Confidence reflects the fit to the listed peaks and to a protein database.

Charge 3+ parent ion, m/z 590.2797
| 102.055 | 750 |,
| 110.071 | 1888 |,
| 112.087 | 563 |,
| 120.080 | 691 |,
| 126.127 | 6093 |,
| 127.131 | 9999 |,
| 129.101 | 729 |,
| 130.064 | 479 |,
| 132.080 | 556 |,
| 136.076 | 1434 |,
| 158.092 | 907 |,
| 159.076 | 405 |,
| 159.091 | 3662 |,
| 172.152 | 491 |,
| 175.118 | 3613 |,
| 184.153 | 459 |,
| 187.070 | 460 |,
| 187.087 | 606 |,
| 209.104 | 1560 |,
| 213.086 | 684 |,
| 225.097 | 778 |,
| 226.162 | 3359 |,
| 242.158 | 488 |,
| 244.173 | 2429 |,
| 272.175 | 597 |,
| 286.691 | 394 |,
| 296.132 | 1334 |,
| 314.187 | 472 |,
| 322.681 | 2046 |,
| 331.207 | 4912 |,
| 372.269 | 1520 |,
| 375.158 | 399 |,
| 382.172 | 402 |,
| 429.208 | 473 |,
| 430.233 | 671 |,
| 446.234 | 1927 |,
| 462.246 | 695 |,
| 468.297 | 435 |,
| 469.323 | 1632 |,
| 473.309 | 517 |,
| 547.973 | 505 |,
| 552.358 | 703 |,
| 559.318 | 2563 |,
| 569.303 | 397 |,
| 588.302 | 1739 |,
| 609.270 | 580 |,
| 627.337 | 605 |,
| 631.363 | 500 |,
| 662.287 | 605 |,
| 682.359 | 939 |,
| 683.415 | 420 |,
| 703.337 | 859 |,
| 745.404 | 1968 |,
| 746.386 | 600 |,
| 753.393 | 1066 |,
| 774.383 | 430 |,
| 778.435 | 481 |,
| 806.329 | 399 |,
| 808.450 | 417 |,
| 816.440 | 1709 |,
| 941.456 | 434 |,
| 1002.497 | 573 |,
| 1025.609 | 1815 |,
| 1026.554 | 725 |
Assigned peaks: [(102.055, "imm(E)"), (110.071, "imm(H)"), (112.087, "imm(R-NH3)"), (158.092, "y1-NH3"), (159.091, "imm(W)"), (175.118, "y1"), (209.104, "b2"), (296.132, "b3"), (314.187, "y3-NH3"), (331.207, "y3"), (375.158, "b8-H2O²⁺"), (429.208, "y4-NH3"), (446.234, "y4"), (559.318, "y5"), (609.270, "b6"), (662.287, "b7-H2O"), (745.404, "y6"), (806.329, "b9-H2O"), (816.440, "y7"), (1002.497, "y9")]
Ranking:
1) AHSPDTASGEAWIDGVR (confidence 0.99)
Chemical formula: C75H113N23O27; Theoretical neutral mass: 1767.8176 Da; Precursor error: -0.2 ppm; Source protein: TIR domain-containing protein (KCV87_11985, A0AA45LAI1); Location: 190-206; Order not fixed by the main ion series: A1-H2, P4-T6, A7-S8, G9-E10, G15-V16

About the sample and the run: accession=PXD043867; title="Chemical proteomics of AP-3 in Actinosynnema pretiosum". Organism: Actinosynnema pretiosum. The study asks which proteins of the ansamitocin P-3 (AP-3) producer Actinosynnema pretiosum bind its own product. Cell lysates were photo-crosslinked with an AP-3-derived diazirine-alkyne probe (QG-YNE) or a control probe lacking AP-3 (dead-YNE), enriched on streptavidin, and compared by TMT 2-plex in three assays with different UV exposure times. Sample details: strain: ATCC 31280; material: mycelium cell lysate; genotype: wild type; extract: photoaffinity probe pull-down, streptavidin enrichment; tmt mix: dead-YNE control probe (126) and QG-YNE AP-3 probe (127). Peptides were produced with trypsin as the protease. Which instrument and fragmentation? Orbitrap Fusion Lumos and HCD.